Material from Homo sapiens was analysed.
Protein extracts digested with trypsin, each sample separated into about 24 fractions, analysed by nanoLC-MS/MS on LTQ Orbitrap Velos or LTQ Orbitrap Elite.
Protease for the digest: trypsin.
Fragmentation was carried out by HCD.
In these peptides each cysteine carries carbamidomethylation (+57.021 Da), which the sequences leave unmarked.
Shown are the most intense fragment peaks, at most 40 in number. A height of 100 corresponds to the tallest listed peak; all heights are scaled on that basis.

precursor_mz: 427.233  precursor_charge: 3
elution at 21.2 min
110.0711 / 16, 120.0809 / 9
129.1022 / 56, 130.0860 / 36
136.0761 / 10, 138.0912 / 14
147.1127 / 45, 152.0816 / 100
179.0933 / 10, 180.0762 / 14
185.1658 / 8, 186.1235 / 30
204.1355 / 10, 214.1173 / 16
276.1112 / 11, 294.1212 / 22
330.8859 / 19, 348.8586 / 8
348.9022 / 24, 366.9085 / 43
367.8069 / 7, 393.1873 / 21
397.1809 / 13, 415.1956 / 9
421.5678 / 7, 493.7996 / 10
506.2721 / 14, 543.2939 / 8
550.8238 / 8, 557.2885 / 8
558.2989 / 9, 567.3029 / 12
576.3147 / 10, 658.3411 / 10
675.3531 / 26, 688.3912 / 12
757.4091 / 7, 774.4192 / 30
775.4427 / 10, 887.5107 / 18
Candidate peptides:
- (+42.01)-HNVIVGRNGSGK: 99%
Modified residues: acetylation on the N-terminus
Chemical formula: C53H90N20O17
Share of listed intensity explained: 67%
Source protein: Structural maintenance of chromosomes protein 3 (SMC3, Q9UQE7)
Residues: 27-38
Protein's organism: Homo sapiens
Stretches of unproven order: G6-S10
Matched peaks:
- a1+, 152.0816
- y1-H2O+, 129.1022
- y1+, 147.1127
- y1-NH3+, 130.0860
- y8+, 774.4192
- y2-H2O+, 186.1235
- y7+, 675.3531
- b2+, 294.1212
- b3+, 393.1873
- y9+, 887.5107
- imm H, 110.0711
- internal-NV, 214.1173
- b4+, 506.2721
- b1+, 180.0762
- b11++, 567.3029
- b2-H2O+, 276.1112
- y2+, 204.1355
- y10++, 493.7996
- b11-H2O++, 558.2989
- y8-NH3+, 757.4091